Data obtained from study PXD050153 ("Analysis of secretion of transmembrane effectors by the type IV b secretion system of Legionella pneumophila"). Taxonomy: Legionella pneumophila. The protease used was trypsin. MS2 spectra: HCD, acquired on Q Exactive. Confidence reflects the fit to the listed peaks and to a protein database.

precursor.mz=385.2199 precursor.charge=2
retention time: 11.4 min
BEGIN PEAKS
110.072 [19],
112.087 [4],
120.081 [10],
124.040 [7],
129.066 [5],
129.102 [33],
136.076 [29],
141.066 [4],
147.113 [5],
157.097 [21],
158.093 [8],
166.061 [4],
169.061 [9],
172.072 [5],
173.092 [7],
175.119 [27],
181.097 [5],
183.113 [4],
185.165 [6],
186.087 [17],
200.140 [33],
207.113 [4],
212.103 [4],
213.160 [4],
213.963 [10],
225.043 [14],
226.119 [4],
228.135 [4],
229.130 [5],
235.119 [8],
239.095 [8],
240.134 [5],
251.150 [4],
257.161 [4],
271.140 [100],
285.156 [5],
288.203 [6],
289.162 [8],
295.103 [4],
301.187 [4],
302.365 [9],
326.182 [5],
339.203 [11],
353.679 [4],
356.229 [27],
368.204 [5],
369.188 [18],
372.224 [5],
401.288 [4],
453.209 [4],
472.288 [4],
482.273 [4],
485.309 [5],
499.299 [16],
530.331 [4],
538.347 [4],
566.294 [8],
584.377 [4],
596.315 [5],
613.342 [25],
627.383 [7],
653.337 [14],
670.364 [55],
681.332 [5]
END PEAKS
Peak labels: 175.119 y1; 289.162 y3; 499.299 y5; 613.342 y6; 670.364 y7; 157.097 b2; 271.140 b3; 158.093 y1-NH3; 368.204 y4-H2O; 369.188 y4-NH3; 482.273 y5-NH3; 596.315 y6-NH3; 653.337 y7-NH3; 129.102 a2; 172.072 int GN; 200.140 int NI-CO; 212.103 int PGG; 228.135 int NI; 285.156 int GNI; 112.087 Imm-R-NH3
Matches:
#1 VGNIPGGR	98%
PTMs: none
Molecular formula: C32H56N12O10
Calculated monoisotopic mass: 768.4242 Da
Bond coverage: 5 of 7
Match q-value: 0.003
Species: Legionella pneumophila
Observed mass: 768.425 Da
Cleavage: one end was not made by the enzyme